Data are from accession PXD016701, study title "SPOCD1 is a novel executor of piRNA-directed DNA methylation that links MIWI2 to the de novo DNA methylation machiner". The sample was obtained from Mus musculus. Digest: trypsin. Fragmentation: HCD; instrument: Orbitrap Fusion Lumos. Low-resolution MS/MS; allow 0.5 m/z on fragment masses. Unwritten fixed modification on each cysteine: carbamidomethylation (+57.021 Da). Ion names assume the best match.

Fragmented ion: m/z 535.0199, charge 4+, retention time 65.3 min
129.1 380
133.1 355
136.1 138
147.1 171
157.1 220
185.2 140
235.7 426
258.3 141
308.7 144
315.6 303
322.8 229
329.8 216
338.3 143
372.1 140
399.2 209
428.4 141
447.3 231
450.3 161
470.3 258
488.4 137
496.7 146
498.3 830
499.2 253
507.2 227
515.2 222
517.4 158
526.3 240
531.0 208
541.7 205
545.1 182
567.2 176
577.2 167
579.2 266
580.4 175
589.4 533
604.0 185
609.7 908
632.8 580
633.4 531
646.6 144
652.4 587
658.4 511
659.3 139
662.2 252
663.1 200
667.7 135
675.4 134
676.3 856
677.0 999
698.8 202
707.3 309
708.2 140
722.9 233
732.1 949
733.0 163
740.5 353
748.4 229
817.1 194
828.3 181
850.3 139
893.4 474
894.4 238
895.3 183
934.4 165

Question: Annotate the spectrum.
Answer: 676.3 y11^2; 498.3 b4; 632.8 y10^2; 589.4 y9^2; 658.4 b5; 893.4 y6; 740.5 y12^2; 707.3 y5; 579.2 y4; 470.3 a4; 499.2 b4 13C; 894.4 y6 13C; 447.3 y6^2; 157.1 y1-H2O; 329.8 b5^2; 399.2 b3; 934.4 y15^2; 450.3 y3; 708.2 y5 13C; 659.3 b5 13C

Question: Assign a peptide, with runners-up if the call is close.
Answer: LREVCQSSGQVWKEQFR (0.99)

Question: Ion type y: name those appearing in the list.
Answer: y3, y4, y5, y6, y9, y10, y11, y12 and y15.

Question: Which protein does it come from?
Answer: F-box only protein 21 (Fbxo21, Q8VDH1), residues 62 to 78.

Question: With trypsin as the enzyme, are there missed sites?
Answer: 2: after R2 and K13.